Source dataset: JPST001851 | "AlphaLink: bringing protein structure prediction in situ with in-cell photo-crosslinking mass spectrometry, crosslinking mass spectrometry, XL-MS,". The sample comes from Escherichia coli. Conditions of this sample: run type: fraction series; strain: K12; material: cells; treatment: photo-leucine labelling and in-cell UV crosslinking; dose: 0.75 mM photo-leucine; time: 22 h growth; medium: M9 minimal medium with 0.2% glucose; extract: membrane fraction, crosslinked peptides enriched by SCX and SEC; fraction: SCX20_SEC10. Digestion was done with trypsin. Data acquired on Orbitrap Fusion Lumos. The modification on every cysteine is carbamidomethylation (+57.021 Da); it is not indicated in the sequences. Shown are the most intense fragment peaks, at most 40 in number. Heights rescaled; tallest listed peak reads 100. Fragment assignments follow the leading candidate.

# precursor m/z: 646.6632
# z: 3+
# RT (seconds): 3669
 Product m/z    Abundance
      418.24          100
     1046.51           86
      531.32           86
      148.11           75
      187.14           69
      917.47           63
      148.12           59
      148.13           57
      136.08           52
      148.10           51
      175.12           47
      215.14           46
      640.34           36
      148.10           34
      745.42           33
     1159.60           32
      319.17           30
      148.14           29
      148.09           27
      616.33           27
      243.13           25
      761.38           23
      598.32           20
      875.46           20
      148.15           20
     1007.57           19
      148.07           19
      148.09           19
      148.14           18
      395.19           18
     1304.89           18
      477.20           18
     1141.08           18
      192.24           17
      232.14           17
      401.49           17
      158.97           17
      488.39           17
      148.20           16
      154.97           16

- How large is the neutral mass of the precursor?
  Neutral mass: 1936.968 Da; formula: (m/z − 1.00728) × 3.

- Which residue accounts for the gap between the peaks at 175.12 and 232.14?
  Here the gap is 57.02, a match for glycine (G) with its residue mass of 57.02.

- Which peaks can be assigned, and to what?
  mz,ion
175.12,y1
232.14,y2
319.17,y3
418.24,y4
531.32,y5
745.42,y7
917.47,y9
1046.51,y10
1159.60,y11
215.14,b2
616.33,b6
598.32,b6-H2O
761.38,b7-H2O
875.46,b8-NH3
187.14,a2
243.13,int(IE)
136.08,Imm-Y

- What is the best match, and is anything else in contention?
  1) TLVTNSYIEGDVDIVSGR: 0.99

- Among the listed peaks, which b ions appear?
  b2 and b6.